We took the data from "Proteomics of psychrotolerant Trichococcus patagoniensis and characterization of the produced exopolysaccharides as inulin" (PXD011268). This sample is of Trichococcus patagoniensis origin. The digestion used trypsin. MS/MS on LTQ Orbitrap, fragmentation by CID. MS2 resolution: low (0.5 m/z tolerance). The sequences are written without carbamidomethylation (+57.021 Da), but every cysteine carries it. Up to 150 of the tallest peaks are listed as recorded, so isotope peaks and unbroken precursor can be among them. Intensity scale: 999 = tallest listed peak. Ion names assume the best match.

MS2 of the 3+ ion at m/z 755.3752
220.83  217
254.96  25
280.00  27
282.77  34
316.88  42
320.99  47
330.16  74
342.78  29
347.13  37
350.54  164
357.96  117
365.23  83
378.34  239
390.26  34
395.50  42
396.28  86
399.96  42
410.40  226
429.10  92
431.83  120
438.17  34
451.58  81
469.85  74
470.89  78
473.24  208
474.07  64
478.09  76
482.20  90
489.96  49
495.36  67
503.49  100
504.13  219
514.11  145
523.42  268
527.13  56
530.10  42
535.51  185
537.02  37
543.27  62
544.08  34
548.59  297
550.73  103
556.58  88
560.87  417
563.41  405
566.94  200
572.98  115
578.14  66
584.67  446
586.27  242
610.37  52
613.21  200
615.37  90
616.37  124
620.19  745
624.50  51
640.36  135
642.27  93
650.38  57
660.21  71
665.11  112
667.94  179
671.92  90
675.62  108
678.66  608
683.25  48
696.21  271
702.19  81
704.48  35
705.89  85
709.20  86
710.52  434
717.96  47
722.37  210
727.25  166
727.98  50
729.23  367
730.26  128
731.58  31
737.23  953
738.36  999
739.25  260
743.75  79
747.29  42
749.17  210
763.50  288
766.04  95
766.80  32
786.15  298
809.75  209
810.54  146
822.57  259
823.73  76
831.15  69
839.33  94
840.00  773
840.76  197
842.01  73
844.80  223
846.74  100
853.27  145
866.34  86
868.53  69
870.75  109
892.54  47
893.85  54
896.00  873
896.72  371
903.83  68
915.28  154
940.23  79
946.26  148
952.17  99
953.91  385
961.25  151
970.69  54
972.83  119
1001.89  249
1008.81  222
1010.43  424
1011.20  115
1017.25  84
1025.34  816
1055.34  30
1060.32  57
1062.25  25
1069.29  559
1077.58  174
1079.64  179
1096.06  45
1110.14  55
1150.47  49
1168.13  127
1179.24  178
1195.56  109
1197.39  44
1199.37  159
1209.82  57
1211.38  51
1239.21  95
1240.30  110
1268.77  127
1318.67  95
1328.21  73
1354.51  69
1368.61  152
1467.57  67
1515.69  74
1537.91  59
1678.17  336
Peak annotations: 357.96: y3 +NPK, 473.24: y4 +D, 586.27: y5 +L, 749.17: y6 +Y, 1025.34: y8 +EF, 548.59: y9^2+ +A, 1195.56: y10 +V, 1069.29: b9, 535.51: b9^2+, 584.67: b10^2+ +V, 620.19: b11^2+ +A, 1368.61: b12 +E, 1515.69: b13 +F, 840.00: b14^2+ +Y, 896.72: b15^2+ +L, 953.91: b16^2+ +D, 438.17: b4-H2O, 1150.47: b10-H2O, 1001.89: b17-H2O^2+, 474.07: y4 M+1
Candidate: VIQDQIEDQVAEFYLDNPK [0.99]
Mods: none | Explained intensity: 25% | Bond coverage: 8 of 18 | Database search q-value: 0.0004 | Protein match: ATP-dependent Clp protease ATP-binding subunit ClpE (C8U37_10190, A0A2T5IR01) | Organism: Trichococcus patagoniensis | Precursor neutral mass: 2263.104 Da